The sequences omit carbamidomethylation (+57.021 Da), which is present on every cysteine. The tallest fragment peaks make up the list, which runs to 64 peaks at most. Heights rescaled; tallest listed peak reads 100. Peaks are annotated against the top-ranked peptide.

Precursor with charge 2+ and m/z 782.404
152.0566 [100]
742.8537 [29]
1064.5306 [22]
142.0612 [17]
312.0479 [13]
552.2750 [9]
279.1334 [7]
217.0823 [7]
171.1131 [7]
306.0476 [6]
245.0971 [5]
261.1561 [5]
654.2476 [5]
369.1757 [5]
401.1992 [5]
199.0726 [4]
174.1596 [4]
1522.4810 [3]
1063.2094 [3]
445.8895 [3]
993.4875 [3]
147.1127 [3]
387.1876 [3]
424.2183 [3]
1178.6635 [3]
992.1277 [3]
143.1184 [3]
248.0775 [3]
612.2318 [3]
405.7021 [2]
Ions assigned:
- 1064.53: y9
- 552.28: y4
- 171.11: b2
- 261.16: y2
- 369.18: b4-H2O
- 993.49: y8
- 147.11: y1
- 387.19: b4
- 424.22: y3
- 143.12: a2
Sequence: VASEIADNIVQYNK
P(correct): 99%
Other possibilities: n/a
Mods: none; Formula: C68H110N18O24; Monoisotopic mass: 1562.7940 Da; Share of listed intensity explained: 22%; Backbone bonds with an ion: 8 of 13; Protein: D-3-phosphoglycerate dehydrogenase (phdh-1, O17626); Residues: 295-308

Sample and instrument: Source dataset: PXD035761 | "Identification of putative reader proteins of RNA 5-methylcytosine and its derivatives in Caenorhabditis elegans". The sample was obtained from Caenorhabditis elegans. Whole-worm lysate pulldown with biotinylated modified RNA baits; TCEP reduction, iodoacetamide alkylation, Lys-C/trypsin digestion, C18 desalting; nano RP-LC (50 cm EASY-Spray C18, 4 h gradient) on Q Exactive, DDA top-15 HCD; MaxQuant, iBAQ. Conditions of this sample: material: whole worm lysate, RNA bait pulldown; time: gravid adult; medium: NGM plates with E. coli HB101. The digestion used trypsin. Spectrometer: Q Exactive. The software merged each recognised isotope cluster into one peak at charge 1.